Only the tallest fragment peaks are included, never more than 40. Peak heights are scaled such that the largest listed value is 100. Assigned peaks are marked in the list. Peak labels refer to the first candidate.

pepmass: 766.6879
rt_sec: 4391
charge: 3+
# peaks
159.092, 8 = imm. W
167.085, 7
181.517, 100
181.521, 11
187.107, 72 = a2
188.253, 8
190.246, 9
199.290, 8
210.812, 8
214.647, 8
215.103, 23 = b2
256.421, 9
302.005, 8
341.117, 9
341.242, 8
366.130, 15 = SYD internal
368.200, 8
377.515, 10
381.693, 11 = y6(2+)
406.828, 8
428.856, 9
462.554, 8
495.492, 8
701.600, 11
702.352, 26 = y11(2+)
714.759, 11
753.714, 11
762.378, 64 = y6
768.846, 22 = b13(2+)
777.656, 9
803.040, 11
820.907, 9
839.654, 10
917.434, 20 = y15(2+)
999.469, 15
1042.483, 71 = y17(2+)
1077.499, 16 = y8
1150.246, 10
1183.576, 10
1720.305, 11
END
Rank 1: DVSYDLSDPTKWEPVFEDR
How sure: fairly high, 90%
Elemental formula: C103H148N24O36
Theoretical neutral mass: 2297.0488 Da
Explained intensity: 49%
Bond coverage: 5 of 18
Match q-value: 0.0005

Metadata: The sample comes from Chlamydomonas reinhardtii. Protease for the digest: trypsin. Instrument of acquisition: Orbitrap Eclipse.